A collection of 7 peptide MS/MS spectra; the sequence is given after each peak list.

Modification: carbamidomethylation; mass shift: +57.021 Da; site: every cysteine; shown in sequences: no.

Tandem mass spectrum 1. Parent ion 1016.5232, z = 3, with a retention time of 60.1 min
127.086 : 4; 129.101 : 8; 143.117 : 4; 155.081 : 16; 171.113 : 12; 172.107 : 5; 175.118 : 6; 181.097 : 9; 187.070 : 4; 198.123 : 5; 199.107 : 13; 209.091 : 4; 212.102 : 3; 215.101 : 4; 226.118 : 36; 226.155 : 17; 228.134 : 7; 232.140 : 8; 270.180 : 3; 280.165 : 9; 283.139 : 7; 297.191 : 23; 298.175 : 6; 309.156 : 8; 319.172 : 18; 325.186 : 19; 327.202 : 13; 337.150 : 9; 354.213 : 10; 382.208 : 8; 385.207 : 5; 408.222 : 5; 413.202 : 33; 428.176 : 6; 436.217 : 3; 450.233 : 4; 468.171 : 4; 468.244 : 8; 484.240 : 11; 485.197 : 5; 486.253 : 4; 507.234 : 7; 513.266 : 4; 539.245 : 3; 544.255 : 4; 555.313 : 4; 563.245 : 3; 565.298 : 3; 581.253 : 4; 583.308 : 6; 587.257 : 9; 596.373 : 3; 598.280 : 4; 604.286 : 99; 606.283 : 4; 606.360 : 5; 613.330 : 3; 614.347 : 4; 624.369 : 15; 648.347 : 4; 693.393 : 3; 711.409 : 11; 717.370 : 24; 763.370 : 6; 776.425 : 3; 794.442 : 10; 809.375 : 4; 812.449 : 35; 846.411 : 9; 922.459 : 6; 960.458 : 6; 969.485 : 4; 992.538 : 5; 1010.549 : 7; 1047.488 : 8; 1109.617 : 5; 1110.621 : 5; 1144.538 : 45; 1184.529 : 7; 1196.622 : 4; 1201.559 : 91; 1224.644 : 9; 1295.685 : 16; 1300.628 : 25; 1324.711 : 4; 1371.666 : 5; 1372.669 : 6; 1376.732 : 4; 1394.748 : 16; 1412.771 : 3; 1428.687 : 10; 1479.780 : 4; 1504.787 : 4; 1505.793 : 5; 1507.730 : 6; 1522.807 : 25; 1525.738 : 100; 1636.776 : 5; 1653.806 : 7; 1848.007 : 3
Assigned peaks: 175.12 = y1, 232.14 = y2, 319.17 = y3, 507.23 = y5, 604.29 = y6, 717.37 = y7, 846.41 = y8, 960.46 = y9, 1047.49 = y10, 1144.54 = y11, 1201.56 = y12, 1300.63 = y13, 1371.67 = y14, 1428.69 = y15, 1525.74 = y16, 763.37 = y16²⁺, 1653.81 = y17, 199.11 = b2, 327.20 = b3, 624.37 = b6, 711.41 = b7, 812.45 = b8, 1010.55 = b10, 1109.62 = b11, 555.31 = b11²⁺, 1224.64 = b12, 1295.69 = b13, 648.35 = b13²⁺, 1394.75 = b14, 1522.81 = b15, 587.26 = y6-NH3, 1184.53 = y12-NH3, 1507.73 = y16-H2O, 1636.78 = y17-NH3, 181.10 = b2-H2O, 606.36 = b6-H2O, 693.39 = b7-H2O, 794.44 = b8-H2O, 992.54 = b10-H2O, 1376.73 = b14-H2O, 1504.79 = b15-H2O, 1505.79 = b15-NH3, 171.11 = a2, 596.37 = a6, 127.09 = int. PG-CO, 155.08 = int. PG, 187.07 = int. N[+0.9840]A, 198.12 = int. QP-CO, 215.10 = int. VN[+0.9840], 226.12 = int. QP, 226.16 = int. PK, 228.13 = int. VQ, 280.17 = int. PTV-H2O, 283.14 = int. QPG, 298.18 = int. PTV, 325.19 = int. VQP, 382.21 = int. VQPG, 385.21 = int. PTVS, 413.20 = int. PTVN[+0.9840], 428.18 = int. PSNE, 484.24 = int. PTVN[+0.9840]A, 486.25 = int. PTVST, 583.31 = int. PTVSTP, 1110.62 = b11+i, 1372.67 = y14+i
Call: TPKPTVSTPTVN[+0.9840]AVQPGAVGPSNELPGMSGR
Estimated probability: 0.99
Mods: deamidation on N12; Monoisotopic mass: 3046.5393 Da; Precursor mass error: +2.8 ppm; Matched intensity: 84%; Backbone bonds with an ion: 25 of 30; Neutral mass: 3046.548 Da

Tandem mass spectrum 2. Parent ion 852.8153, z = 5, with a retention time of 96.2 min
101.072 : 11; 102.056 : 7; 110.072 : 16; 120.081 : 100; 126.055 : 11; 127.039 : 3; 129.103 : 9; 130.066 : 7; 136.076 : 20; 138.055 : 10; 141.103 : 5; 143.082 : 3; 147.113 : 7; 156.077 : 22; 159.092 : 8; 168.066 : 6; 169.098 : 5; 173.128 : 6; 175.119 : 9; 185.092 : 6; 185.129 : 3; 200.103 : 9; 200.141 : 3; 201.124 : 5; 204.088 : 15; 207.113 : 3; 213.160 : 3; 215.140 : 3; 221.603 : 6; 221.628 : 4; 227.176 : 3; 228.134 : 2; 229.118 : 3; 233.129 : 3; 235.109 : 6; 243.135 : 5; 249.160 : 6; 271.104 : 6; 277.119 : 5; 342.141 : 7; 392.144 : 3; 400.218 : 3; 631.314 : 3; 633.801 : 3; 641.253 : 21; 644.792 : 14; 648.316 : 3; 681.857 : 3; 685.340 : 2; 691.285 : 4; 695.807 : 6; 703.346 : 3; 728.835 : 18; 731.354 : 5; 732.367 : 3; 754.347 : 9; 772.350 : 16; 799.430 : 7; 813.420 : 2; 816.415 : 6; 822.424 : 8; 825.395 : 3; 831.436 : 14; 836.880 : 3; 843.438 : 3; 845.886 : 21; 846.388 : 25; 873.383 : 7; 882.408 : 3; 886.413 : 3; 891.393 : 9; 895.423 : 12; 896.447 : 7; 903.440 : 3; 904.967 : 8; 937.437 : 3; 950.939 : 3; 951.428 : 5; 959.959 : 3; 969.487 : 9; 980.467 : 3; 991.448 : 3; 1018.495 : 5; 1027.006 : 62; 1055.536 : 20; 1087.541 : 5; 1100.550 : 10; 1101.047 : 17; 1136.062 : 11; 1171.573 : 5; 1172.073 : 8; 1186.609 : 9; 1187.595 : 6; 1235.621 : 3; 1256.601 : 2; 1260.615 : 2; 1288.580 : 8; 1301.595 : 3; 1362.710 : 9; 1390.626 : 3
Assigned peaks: 156.08 = y1, 271.10 = y2, 342.14 = y3, 641.25 = y6, 754.35 = y7, 891.39 = y8, 1288.58 = y11, 644.79 = y11²⁺, 728.84 = y13²⁺, 772.35 = y14²⁺, 845.89 = y15²⁺, 895.42 = y16²⁺, 1362.71 = b11, 681.86 = b11²⁺, 831.44 = b14²⁺, 904.97 = b15²⁺, 969.49 = b16²⁺, 1027.01 = b17²⁺, 1100.55 = b18²⁺, 1136.06 = b19²⁺, 1171.57 = b20²⁺, 1235.62 = b21²⁺, 873.38 = y8-H2O, 836.88 = y15-H2O²⁺, 886.41 = y16-H2O²⁺, 950.94 = y17-NH3²⁺, 822.42 = b14-H2O²⁺, 896.45 = b15-NH3²⁺, 1018.50 = b17-NH3²⁺, 249.16 = a2, 141.10 = int. PA-CO, 143.08 = int. AA, 169.10 = int. PA, 185.09 = int. SP, 200.10 = int. AQ, 200.14 = int. VQ-CO, 207.11 = int. FS-CO, 213.16 = int. IV, 215.14 = int. TI, 228.13 = int. VQ, 235.11 = int. FS, 243.14 = int. LE, 277.12 = int. FE, 392.14 = int. FED, 101.07 = immonium Q, 102.06 = immonium E, 110.07 = immonium H, 120.08 = immonium F, 136.08 = immonium Y, 846.39 = y15²⁺+i, 1101.05 = b18²⁺+i, 1172.07 = b20²⁺+i
Call: YLQTIVQHHLEPTTFEDFAAQVFSPAPYHHLPSDADH via the M+1 peak
Estimated probability: 0.90
Mods: none; Monoisotopic mass: 4258.0185 Da; Matched intensity: 71%; Backbone bonds with an ion: 19 of 36; Neutral mass: 4259.040 Da (M+1 peak)

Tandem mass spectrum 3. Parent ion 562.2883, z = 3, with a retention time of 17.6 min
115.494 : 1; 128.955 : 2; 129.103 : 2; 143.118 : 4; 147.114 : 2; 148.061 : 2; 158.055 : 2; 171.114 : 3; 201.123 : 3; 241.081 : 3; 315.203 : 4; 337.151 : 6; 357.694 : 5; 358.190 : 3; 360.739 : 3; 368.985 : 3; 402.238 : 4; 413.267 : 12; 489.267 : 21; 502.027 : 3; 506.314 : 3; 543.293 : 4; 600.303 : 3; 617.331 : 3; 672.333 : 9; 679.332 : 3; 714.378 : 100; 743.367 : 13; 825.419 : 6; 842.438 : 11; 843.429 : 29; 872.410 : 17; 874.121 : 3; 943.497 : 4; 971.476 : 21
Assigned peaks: 147.11 = y1, 315.20 = y3, 402.24 = y4, 489.27 = y5, 617.33 = y6, 714.38 = y7, 357.69 = y7²⁺, 843.43 = y8, 543.29 = b4, 672.33 = b5, 743.37 = b6, 842.44 = b7, 971.48 = b8, 129.10 = y1-H2O, 201.12 = y2-NH3, 600.30 = y6-NH3, 825.42 = b7-NH3, 143.12 = int. AV-CO, 171.11 = int. AV
Call: RKEEEAVEPQSSPAK
Estimated probability: 0.99
Mods: none; Monoisotopic mass: 1683.8428 Da; Precursor mass error: +0.2 ppm; Matched intensity: 78%; Backbone bonds with an ion: 10 of 14; Neutral mass: 1683.843 Da

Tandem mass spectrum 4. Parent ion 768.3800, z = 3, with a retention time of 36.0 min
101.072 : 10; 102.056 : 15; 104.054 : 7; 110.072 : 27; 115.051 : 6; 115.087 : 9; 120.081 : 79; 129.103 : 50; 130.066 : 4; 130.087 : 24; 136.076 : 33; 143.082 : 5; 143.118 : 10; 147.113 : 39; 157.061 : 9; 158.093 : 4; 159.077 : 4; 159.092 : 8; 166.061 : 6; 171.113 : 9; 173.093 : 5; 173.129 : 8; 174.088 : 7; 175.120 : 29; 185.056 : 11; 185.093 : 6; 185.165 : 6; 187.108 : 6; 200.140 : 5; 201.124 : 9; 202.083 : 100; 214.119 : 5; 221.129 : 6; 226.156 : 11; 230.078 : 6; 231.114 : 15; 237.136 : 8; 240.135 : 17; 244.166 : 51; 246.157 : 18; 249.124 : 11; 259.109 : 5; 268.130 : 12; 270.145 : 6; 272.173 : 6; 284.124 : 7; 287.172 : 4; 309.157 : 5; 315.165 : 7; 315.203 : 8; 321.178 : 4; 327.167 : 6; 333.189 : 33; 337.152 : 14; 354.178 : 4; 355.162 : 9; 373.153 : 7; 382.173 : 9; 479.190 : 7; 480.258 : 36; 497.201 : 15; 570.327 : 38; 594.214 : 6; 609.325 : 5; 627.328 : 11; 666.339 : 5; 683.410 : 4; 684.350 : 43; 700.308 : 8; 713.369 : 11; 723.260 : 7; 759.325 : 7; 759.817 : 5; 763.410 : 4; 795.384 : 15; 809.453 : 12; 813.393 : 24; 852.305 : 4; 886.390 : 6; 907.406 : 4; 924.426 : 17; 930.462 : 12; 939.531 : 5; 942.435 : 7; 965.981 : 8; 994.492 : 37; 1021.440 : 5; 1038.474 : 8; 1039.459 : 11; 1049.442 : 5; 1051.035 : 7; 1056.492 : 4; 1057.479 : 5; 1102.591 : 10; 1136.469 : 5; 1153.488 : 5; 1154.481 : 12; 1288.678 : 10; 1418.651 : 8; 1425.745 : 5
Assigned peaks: 147.11 = y1, 244.17 = y2, 315.20 = y3, 570.33 = y6, 683.41 = y7, 939.53 = y9, 1102.59 = y10, 1288.68 = y11, 1425.75 = y12, 713.37 = y12²⁺, 930.46 = y16²⁺, 965.98 = y17²⁺, 994.49 = y18²⁺, 1051.04 = y19²⁺, 202.08 = b2, 315.17 = b3, 129.10 = y1-H2O, 130.09 = y1-NH3, 226.16 = y2-H2O, 185.06 = b2-NH3, 354.18 = b4-H2O, 355.16 = b4-NH3, 174.09 = a2, 287.17 = a3, 270.15 = int. TAP, 327.17 = int. PGTA, 101.07 = immonium Q, 110.07 = immonium H, 136.08 = immonium Y, 159.09 = immonium W
Call: SNIGAGYDVHWYQQLPGTAPK via the M+1 peak
Estimated probability: 0.90
Mods: none; Monoisotopic mass: 2301.1178 Da; Matched intensity: 43%; Backbone bonds with an ion: 13 of 20; Neutral mass: 2302.118 Da (M+1 peak)

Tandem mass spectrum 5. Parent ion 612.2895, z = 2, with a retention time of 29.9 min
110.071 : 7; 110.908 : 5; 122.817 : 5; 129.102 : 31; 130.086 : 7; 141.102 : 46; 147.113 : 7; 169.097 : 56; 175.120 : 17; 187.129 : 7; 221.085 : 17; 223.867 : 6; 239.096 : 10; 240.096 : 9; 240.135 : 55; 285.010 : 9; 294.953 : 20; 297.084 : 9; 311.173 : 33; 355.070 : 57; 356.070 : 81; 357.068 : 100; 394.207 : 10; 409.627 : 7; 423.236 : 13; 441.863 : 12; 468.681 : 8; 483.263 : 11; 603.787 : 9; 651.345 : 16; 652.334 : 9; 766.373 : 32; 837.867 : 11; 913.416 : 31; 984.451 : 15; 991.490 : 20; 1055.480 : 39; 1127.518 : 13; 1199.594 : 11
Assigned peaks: 175.12 = y1, 423.24 = y3, 651.35 = y5, 766.37 = y6, 913.42 = y7, 984.45 = y8, 1055.48 = y9, 169.10 = b2, 240.14 = b3, 311.17 = b4, 991.49 = y9-CH4SO, 394.21 = b5-CH4SO, 141.10 = a2, 603.79 = parent-NH3²⁺
Call: PAAAM[+15.9949]DEVTFR
Estimated probability: 0.99
Mods: oxidation on M5; Monoisotopic mass: 1222.5652 Da; Precursor mass error: -0.6 ppm; Matched intensity: 45%; Backbone bonds with an ion: 7 of 10; Neutral mass: 1222.564 Da

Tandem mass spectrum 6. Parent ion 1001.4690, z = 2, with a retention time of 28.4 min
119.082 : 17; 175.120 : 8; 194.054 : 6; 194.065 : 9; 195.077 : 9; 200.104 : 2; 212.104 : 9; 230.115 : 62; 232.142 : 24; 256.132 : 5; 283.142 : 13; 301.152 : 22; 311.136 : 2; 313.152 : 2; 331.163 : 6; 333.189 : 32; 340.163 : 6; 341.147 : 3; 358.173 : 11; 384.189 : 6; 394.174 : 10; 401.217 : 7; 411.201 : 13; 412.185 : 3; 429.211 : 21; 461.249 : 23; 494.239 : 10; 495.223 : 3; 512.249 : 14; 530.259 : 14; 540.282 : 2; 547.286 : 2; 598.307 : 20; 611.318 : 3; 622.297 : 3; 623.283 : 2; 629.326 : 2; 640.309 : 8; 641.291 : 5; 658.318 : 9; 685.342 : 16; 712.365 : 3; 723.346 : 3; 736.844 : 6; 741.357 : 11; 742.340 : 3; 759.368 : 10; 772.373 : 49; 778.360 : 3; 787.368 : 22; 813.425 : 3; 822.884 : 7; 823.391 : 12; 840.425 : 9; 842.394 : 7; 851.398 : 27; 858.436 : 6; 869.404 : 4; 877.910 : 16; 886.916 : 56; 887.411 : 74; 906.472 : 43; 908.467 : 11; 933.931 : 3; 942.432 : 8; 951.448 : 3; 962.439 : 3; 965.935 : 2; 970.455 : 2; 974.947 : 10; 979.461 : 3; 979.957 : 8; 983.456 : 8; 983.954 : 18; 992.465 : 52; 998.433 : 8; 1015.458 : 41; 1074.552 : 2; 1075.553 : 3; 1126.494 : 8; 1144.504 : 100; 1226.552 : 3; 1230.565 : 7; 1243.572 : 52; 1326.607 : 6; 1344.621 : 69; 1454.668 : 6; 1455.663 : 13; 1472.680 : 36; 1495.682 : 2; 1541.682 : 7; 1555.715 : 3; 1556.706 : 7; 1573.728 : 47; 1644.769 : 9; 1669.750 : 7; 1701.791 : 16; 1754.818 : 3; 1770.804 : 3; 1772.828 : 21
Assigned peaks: 175.12 = y1, 232.14 = y2, 333.19 = y3, 461.25 = y4, 598.31 = y5, 685.34 = y6, 772.37 = y7, 1015.46 = y9, 1144.50 = y10, 1243.57 = y11, 1344.62 = y12, 1472.68 = y13, 736.84 = y13²⁺, 1573.73 = y14, 787.37 = y14²⁺, 1644.77 = y15, 822.88 = y15²⁺, 1701.79 = y16, 851.40 = y16²⁺, 1772.83 = y17, 886.92 = y17²⁺, 230.12 = b2, 301.15 = b3, 358.17 = b4, 429.21 = b5, 530.26 = b6, 658.32 = b7, 759.37 = b8, 858.44 = b9, 1230.57 = b12, 1541.68 = b15, 1669.75 = b16, 1770.80 = b17, 998.43 = y9-NH3, 1126.49 = y10-H2O, 1226.55 = y11-NH3, 1326.61 = y12-H2O, 1454.67 = y13-H2O, 1455.66 = y13-NH3, 1555.72 = y14-H2O, 1556.71 = y14-NH3, 778.36 = y14-H2O²⁺, 842.39 = y16-H2O²⁺, 1754.82 = y17-H2O, 877.91 = y17-H2O²⁺, 942.43 = y18-NH3²⁺, 212.10 = b2-H2O, 283.14 = b3-H2O, 340.16 = b4-H2O, 341.15 = b4-NH3, 411.20 = b5-H2O, 412.19 = b5-NH3, 512.25 = b6-H2O, 640.31 = b7-H2O, 641.29 = b7-NH3, 741.36 = b8-H2O, 742.34 = b8-NH3, 840.43 = b9-H2O, 970.46 = b10-NH3, 401.22 = a5, 992.47 = parent-H2O²⁺, 200.10 = int. QA, 313.15 = int. TQT-H2O, 331.16 = int. TQT, 823.39 = y15²⁺+i, 887.41 = y17²⁺+i
Call: TQAGATQTVEQDSSHQTGR
Estimated probability: 0.99
Mods: none; Monoisotopic mass: 2000.9148 Da; Precursor mass error: +4.3 ppm; Matched intensity: 84%; Backbone bonds with an ion: 16 of 18; Neutral mass: 2000.923 Da

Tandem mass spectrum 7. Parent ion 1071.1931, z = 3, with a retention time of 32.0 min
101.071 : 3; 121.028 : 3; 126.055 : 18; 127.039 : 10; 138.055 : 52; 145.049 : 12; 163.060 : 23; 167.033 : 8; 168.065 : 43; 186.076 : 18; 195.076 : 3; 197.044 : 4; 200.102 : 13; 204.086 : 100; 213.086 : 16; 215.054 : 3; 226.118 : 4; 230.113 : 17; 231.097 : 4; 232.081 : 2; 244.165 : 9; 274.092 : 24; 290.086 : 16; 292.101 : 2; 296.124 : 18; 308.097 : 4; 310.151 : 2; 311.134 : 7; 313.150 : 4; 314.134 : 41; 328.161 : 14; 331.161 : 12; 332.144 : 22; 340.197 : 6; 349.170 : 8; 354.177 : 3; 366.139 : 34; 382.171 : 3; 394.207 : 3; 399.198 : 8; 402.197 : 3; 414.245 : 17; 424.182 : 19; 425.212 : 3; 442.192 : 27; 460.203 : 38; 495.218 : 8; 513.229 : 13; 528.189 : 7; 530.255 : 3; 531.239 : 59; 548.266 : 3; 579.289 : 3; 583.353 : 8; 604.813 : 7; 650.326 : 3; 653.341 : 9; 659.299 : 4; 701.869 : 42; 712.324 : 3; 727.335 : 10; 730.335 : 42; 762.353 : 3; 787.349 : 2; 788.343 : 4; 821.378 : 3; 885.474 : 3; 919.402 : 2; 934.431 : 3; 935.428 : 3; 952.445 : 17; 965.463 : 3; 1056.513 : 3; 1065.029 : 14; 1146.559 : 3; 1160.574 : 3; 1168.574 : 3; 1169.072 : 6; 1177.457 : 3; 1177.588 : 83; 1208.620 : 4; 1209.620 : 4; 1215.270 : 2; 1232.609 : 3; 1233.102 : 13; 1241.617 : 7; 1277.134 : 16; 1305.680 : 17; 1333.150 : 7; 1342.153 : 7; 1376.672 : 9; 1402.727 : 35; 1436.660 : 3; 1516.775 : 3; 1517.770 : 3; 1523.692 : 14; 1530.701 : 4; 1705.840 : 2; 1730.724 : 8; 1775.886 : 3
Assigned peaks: 244.17 = y2, 583.35 = y5, 885.47 = y8, 1208.62 = y11, 604.81 = y11²⁺, 1305.68 = y12, 653.34 = y12²⁺, 1402.73 = y13, 701.87 = y13²⁺, 1516.78 = y14, 1775.89 = y17, 1065.03 = y21²⁺, 1177.59 = y23²⁺, 1241.62 = y24²⁺, 1277.13 = y25²⁺, 1376.67 = y27²⁺, 231.10 = b2, 332.14 = b3, 460.20 = b4, 531.24 = b5, 659.30 = b6, 730.34 = b7, 1436.66 = b14, 1056.51 = y21-NH3²⁺, 1168.57 = y23-H2O²⁺, 1169.07 = y23-NH3²⁺, 1232.61 = y24-H2O²⁺, 1233.10 = y24-NH3²⁺, 213.09 = b2-H2O, 314.13 = b3-H2O, 442.19 = b4-H2O, 513.23 = b5-H2O, 712.32 = b7-H2O, 200.10 = int. QA, 226.12 = int. QP, 230.11 = int. TQ, 313.15 = int. TNP, 328.16 = int. QAQ, 331.16 = int. TTQ, 340.20 = int. PNK, 354.18 = int. QPQ, 394.21 = int. PQPA, 399.20 = int. QAQA, 402.20 = int. TTQA, 425.21 = int. QAQP, 579.29 = int. PQPANA, 101.07 = immonium Q, 1209.62 = y11+i, 1517.77 = y14+i
Call: [+42.0106]-STTQAQAQPQPANAASTNPPPPETSNPNKPK
Estimated probability: 0.99
Mods: acetylation on the N-terminus; Monoisotopic mass: 3210.5541 Da; Precursor mass error: +1.0 ppm; Matched intensity: 54%; Backbone bonds with an ion: 16 of 30; Neutral mass: 3210.557 Da

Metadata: The sample was taken from Homo sapiens. Fragmentation method: HCD.